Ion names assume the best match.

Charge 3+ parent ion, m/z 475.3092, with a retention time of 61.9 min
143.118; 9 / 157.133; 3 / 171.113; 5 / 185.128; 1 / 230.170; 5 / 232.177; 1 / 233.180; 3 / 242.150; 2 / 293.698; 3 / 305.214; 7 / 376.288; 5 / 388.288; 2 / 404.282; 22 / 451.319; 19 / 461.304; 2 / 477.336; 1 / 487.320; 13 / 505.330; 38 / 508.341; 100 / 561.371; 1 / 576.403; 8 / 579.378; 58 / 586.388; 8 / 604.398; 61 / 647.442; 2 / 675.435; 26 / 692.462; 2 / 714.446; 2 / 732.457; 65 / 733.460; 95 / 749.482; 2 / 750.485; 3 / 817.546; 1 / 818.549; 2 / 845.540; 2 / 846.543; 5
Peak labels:
| m/z | ion |
|---|---|
| 451.319 | y1 |
| 508.341 | y2 |
| 579.378 | y3 |
| 692.462 | y4 |
| 749.482 | y5 |
| 404.282 | b1 |
| 505.330 | b2 |
| 604.398 | b3 |
| 675.435 | b4 |
| 732.457 | b5 |
| 845.540 | b6 |
| 561.371 | y3-H2O |
| 487.320 | b2-H2O |
| 586.388 | b3-H2O |
| 714.446 | b5-H2O |
| 376.288 | a1 |
| 477.336 | a2 |
| 576.403 | a3 |
| 647.442 | a4 |
| 817.546 | a6 |
| 143.118 | internal-VA-CO |
| 157.133 | internal-LA-CO |
| 171.113 | internal-VA |
| 185.128 | internal-LA |
| 242.150 | internal-AGL |
| 305.214 | cleaved tag |
Top candidate: (tmtpro)-VTVAGLAGK(tmtpro) [99%]
PTMs: a TMTpro tag on the N-terminus and a TMTpro tag on K9 | Chemical formula: C52[13C]14H116N12[15N]4O17 | Calculated monoisotopic mass: 1422.9055 Da | Precursor error: +0.2 ppm | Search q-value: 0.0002 | Neutral mass: 1422.906 Da

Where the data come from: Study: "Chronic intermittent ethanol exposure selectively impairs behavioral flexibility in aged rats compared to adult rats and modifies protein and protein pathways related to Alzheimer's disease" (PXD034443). The sample material stems from Rattus norvegicus. The sample: material: hippocampus; time: young adult (8 weeks old at start); tmt mix: ethanol gavage and water gavage rats; fraction: 17. Proteolytic enzyme: trypsin. Spectrometer: Q Exactive HF.